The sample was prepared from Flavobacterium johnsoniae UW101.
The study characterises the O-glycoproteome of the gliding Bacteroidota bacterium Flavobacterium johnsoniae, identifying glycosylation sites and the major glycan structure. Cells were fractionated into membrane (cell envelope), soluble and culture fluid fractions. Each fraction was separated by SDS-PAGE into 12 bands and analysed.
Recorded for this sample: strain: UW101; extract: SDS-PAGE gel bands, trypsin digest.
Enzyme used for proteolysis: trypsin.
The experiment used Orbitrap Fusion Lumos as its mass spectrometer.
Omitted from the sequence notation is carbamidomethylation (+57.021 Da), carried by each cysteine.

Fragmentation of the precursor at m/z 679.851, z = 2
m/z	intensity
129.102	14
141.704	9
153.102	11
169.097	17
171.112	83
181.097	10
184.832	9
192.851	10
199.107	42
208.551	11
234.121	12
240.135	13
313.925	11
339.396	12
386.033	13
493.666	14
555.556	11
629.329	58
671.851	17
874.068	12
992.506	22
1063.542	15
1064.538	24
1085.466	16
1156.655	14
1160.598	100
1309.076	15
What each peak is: 992.506 is y9 | 1063.542 is y10 +A | 1160.598 is y11 +P | 629.329 is y12^2+ +P | 199.107 is b2 +TP | 129.102 is y1-18 | 181.097 is b2-18 | 171.112 is a2 | 169.097 is internal-PA | 240.135 is internal-PAA
Proposed sequence: TPPAAVQLM(diox)EAAK
Confidence: 35%
Next best: none in contention
Neutral mass: 1357.687 Da